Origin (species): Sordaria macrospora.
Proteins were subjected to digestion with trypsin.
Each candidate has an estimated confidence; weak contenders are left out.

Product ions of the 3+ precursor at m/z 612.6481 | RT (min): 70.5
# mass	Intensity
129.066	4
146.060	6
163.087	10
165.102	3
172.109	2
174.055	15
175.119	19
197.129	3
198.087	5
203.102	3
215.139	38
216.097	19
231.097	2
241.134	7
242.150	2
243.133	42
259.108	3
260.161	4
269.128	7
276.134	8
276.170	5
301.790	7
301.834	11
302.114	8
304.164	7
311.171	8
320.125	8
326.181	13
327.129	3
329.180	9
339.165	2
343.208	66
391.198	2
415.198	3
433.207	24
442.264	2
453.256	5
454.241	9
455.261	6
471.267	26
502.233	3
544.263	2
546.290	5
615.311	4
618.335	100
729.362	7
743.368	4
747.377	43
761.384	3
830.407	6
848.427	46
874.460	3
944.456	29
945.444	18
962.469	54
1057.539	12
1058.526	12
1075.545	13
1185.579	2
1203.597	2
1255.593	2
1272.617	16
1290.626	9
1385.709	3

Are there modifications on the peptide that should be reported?
The answer is yes: oxidation to kynurenine on W3.

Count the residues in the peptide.
15 residues in total.

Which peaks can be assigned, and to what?
172.109 = y3++, 175.119 = y1, 198.087 = SQ-H2O internal, 203.102 = TE-CO internal, 215.139 = a2, 216.097 = SQ internal, 231.097 = TE internal, 242.150 = QL internal, 243.133 = b2, 276.134 = FQ internal, 276.170 = W(kyn)L-CO internal, 302.114 = EW(kyn)-H2O internal, 304.164 = W(kyn)L internal, 311.171 = LSQ-H2O internal, 320.125 = EW(kyn) internal, 326.181 = y3-NH3, 329.180 = LSQ internal, 343.208 = y3, 391.198 = W(kyn)LS internal, 415.198 = b3-H2O, 433.207 = b3, 442.264 = LSQL internal, 453.256 = y4-H2O, 454.241 = y4-NH3, 471.267 = y4, 502.233 = EFQP internal, 546.290 = b4, 615.311 = b5-H2O, 618.335 = y5, 729.362 = y6-H2O, 743.368 = b6-H2O, 747.377 = y6, 761.384 = b6, 830.407 = y7-H2O, 848.427 = y7, 874.460 = b7, 944.456 = y8-H2O, 945.444 = y8-NH3, 962.469 = y8, 1057.539 = y9-H2O, 1058.526 = y9-NH3, 1075.545 = y9, 1203.597 = y10, 1272.617 = y11-H2O, 1290.626 = y11, 1385.709 = y12-H2O

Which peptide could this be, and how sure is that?
IEW(kyn)LSQLNTEFQPAR
Conf.: good, 90%

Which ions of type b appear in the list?
b2, b3, b4, b6 and b7.

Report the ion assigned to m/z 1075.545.
Identity of m/z 1075.545: y9 - the last 9 residues (LNTEFQPAR), charge 1+.

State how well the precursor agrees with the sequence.
m/z (calc) = 612.6477; error = +0.6 ppm.

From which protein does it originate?
Pyruvate kinase (SMACR_04927, A0A8S8ZME6), residues 15 to 29.